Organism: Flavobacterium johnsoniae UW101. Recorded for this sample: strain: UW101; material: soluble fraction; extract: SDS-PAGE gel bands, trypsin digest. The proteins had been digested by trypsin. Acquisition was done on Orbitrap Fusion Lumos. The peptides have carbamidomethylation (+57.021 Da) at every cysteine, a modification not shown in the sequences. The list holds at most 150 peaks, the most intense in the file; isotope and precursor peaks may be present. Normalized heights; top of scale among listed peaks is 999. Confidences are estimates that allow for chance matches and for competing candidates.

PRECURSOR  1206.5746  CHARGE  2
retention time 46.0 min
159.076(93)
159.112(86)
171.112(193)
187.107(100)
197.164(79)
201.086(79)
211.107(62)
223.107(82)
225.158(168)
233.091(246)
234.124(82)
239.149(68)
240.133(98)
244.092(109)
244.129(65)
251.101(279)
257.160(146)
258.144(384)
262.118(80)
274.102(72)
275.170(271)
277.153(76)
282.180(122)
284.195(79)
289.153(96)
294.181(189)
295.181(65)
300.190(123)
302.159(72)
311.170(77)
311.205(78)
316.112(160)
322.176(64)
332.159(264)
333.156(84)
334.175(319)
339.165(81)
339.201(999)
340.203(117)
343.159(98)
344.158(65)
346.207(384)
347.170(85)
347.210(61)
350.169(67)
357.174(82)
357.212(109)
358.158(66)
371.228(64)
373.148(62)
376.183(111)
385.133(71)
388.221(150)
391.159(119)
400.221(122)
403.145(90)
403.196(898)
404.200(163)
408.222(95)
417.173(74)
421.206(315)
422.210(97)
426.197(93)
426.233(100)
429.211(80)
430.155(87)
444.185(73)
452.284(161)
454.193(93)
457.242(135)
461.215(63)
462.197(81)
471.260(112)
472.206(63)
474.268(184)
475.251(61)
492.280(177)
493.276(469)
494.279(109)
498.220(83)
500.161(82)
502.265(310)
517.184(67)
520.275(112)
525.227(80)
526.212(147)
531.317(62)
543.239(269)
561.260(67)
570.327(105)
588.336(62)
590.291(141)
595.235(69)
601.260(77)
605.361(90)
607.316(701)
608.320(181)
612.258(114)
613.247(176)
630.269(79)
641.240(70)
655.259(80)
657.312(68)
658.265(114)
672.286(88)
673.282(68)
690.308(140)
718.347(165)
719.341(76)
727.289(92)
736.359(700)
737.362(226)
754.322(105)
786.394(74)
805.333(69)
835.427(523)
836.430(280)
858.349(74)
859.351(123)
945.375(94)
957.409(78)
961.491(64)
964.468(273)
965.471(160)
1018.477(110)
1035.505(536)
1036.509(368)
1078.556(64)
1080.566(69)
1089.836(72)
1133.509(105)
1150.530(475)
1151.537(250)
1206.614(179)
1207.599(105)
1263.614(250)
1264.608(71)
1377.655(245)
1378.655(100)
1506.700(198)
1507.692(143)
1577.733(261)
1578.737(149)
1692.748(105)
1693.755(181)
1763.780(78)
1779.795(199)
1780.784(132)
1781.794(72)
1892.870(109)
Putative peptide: GLYSVLSN(deam)AENLDAEVENFAQK [0.99]
Mods: deamidation on N8
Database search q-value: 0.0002
Species: Flavobacterium johnsoniae
Neutral mass: 2411.135 Da
Residues whose order the peaks leave open: G1-L2, N8-A9, E10-N11, Q21-K22
Explained peaks: 403.196 b(4)-H2O, 607.316 y(5), 736.359 y(6), 1150.530 y(10), 493.276 y(4), 258.144 y(2)-NH3, 346.207 y(3), 334.175 b(3), 421.206 b(4), 502.265 b(5)-H2O, 251.101 int. YS, 964.468 y(8), 275.170 y(2), 332.159 int. YSV-H2O, 1577.733 b(15), 1151.537 y(10) M+1, 1263.614 y(11), 233.091 int. YS-H2O, 1377.655 b(13), 737.362 y(6) M+1, 1779.795 y(16), 1506.700 y(13), 171.112 b(2), 608.320 y(5) M+1, 1693.755 y(15) M+1, 492.280 a(5), 718.347 y(6)-H2O, 404.200 b(4)-H2O M+1, 316.112 int. N(deam)AE, 965.471 y(8) M+1, 1578.737 b(15) M+1, 257.160 y(2)-H2O, 1507.692 y(13) M+1, 590.291 y(5)-NH3, 1780.784 y(16) M+1, 300.190 int. SVL, 282.180 int. SVL-H2O, 391.159 int. ENF, 520.275 b(5), 1018.477 b(10)-NH3, 244.092 int. EN, 1892.870 y(17), 494.279 y(4) M+1, 1692.748 y(15), 1133.509 y(10)-NH3, 187.107 int. SV, 1378.655 b(13) M+1, 343.159 int. NLD, 422.210 b(4) M+1, 403.145 int. SN(deam)AE, 430.155 int. N(deam)AEN, 159.112 int. SV-CO, 347.170 int. FAQ, 333.156 int. NFA, 223.107 int. YS-CO, 357.174 int. ENL, 234.124 int. NF-CO, 339.165 int. ENL-H2O, 462.197 int. ENFA, 262.118 int. NF, 201.086 int. AE, 277.153 int. LY, 1781.794 y(16) M+2, 274.102 int. SN(deam)A, 1264.608 y(11) M+1, 350.169 int. YSV, 358.158 int. EVE, 461.215 int. NFAQ, 373.148 int. ENF-H2O, 347.210 y(3) M+1